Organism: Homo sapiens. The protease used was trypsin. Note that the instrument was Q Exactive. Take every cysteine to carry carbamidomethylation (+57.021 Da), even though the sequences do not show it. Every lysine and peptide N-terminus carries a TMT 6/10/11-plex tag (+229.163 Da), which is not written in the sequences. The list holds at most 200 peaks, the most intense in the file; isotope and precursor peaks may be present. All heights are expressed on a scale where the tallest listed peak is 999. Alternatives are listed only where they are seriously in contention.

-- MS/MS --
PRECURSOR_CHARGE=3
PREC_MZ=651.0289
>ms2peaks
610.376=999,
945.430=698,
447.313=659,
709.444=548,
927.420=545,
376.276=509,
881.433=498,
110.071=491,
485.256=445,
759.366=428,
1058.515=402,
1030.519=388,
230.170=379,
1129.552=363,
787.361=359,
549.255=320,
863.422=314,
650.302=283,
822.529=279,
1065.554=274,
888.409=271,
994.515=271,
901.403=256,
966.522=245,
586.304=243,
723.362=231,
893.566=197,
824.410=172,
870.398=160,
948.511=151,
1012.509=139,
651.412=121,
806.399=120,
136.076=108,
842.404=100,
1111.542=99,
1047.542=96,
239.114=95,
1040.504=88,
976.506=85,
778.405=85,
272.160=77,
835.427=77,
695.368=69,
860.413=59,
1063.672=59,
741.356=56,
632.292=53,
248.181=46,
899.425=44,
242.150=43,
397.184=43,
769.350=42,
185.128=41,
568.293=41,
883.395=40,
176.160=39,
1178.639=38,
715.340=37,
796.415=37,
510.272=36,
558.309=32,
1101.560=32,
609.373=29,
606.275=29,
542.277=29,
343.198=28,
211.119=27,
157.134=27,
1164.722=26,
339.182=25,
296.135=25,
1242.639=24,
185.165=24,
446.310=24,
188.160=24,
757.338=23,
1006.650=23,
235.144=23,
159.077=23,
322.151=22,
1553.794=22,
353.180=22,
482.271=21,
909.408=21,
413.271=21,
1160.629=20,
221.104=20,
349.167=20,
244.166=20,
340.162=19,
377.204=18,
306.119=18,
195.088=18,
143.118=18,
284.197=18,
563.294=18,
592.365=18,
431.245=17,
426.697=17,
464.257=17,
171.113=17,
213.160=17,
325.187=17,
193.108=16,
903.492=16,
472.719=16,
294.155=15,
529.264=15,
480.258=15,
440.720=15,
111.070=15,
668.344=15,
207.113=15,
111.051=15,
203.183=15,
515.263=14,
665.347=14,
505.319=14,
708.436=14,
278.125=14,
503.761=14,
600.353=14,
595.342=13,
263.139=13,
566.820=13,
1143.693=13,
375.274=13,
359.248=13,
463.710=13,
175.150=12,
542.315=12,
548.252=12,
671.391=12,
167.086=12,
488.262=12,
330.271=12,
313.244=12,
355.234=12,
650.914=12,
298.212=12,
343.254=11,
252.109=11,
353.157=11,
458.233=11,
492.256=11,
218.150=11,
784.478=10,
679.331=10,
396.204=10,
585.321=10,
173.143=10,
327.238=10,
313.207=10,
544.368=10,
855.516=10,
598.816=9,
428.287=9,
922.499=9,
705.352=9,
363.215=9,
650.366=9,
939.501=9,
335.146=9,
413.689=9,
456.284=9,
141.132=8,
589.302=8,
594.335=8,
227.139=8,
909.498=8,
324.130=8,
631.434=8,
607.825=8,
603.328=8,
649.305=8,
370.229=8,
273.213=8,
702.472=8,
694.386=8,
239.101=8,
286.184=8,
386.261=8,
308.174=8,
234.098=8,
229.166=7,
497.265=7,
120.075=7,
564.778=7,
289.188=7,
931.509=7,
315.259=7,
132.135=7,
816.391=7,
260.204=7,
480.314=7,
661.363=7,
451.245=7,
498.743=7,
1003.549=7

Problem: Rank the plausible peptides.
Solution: M[Oxidation]GDTHTGLALVYAK (99%)

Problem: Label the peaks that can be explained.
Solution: 610.376 y3, 945.430 b7, 447.313 y2, 709.444 y4, 927.420 b7-H2O, 376.276 y1, 881.433 b7-CH4SO, 110.071 Imm-H, 485.256 b3-CH4SO, 759.366 a5, 1058.515 b8, 1030.519 a8, 230.170 whole tag, 1129.552 b9, 787.361 b5, 549.255 b3, 822.529 y5, 1065.554 b9-CH4SO, 888.409 b6, 994.515 b8-CH4SO, 586.304 b4-CH4SO, 723.362 b5-CH4SO, 893.566 y6, 824.410 b6-CH4SO, 870.398 b6-H2O, 136.076 Imm-Y, 1111.542 b9-H2O, 239.114 internal-TH, 1040.504 b8-H2O, 272.160 internal-TGL, 860.413 a6, 1063.672 y8, 632.292 b4-H2O, 242.150 internal-GLA, 397.184 internal-THTG, 769.350 b5-H2O, 185.128 internal-LA, 1178.639 b10-CH4SO, 1101.560 a9, 343.198 internal-TGLA, 211.119 internal-TH-CO, 157.134 internal-LA-CO, 1164.722 y9, 296.135 internal-HTG, 1242.639 b10, 185.165 internal-LV-CO, 1006.650 y7, 235.144 internal-VY-CO, 159.077 internal-TG, 322.151 internal-THT-H2O, 221.104 internal-TH-H2O, 340.162 internal-THT, 377.204 b1, 143.118 internal-GL-CO, 284.197 internal-ALV, 592.365 y3-H2O, 171.113 internal-GL, 213.160 internal-LV, 278.125 internal-HTG-H2O, 263.139 internal-VY, 359.248 y1-NH3, 355.234 internal-GLAL, 298.212 internal-LAL, 370.229 b2-CH4SO

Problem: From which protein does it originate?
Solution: von Willebrand factor A domain-containing protein 1 (VWA1, Q6PCB0), residues 108 to 121.

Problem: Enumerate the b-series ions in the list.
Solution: b1, b3, b5, b6, b7, b8, b9 and b10.

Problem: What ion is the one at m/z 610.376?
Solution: The identity of the m/z 610.376 peak is y3: the last 3 residues (YAK), charge 1+.

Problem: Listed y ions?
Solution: y1, y2, y3, y4, y5, y6, y7, y8 and y9.